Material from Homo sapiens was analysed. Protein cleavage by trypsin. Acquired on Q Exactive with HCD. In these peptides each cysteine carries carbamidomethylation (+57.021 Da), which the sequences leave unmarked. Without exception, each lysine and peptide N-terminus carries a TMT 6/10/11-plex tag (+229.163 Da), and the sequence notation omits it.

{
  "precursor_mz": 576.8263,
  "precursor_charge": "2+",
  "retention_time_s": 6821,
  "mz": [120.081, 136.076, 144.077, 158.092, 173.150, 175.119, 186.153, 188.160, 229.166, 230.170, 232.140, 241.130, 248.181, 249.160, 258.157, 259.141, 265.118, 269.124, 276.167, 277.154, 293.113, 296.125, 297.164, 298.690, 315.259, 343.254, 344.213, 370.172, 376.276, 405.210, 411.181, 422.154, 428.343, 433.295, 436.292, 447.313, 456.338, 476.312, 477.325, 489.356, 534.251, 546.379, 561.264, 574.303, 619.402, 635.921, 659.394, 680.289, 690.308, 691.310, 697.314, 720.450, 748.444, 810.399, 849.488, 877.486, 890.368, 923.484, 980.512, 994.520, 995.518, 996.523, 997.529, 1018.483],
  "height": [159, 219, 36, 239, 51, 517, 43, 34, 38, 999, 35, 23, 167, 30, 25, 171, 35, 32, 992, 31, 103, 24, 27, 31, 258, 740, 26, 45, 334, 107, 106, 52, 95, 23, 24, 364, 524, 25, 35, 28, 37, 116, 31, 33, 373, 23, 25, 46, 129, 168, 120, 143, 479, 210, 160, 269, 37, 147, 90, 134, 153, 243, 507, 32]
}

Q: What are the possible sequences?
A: LIYEETR
Estimated confidence: secure

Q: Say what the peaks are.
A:
* 175.119 = y1
* 276.167 = y2
* 405.210 = y3
* 534.251 = y4
* 697.314 = y5
* 810.399 = y6
* 343.254 = b1
* 456.338 = b2
* 619.402 = b3
* 748.444 = b4
* 877.486 = b5
* 158.092 = y1-NH3
* 258.157 = y2-H2O
* 259.141 = y2-NH3
* 680.289 = y5-NH3
* 315.259 = a1
* 428.343 = a2
* 720.450 = a4
* 849.488 = a5
* 249.160 = internal IY-CO
* 265.118 = internal YE-CO
* 277.154 = internal IY
* 293.113 = internal YE
* 422.154 = internal YEE
* 136.076 = immonium Y
* 230.170 = intact tag

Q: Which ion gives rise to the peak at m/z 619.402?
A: That peak, m/z 619.402, is b3: the first 3 residues (LIY), charge 1+.

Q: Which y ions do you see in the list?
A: y1, y2, y3, y4, y5 and y6.

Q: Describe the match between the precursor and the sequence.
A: Calculated m/z: 576.8267; error: -0.8 ppm.

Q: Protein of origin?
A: Histone H4 (H4C1, P62805), residues 50 to 56; the same sequence is also encoded elsewhere (other genes: 1).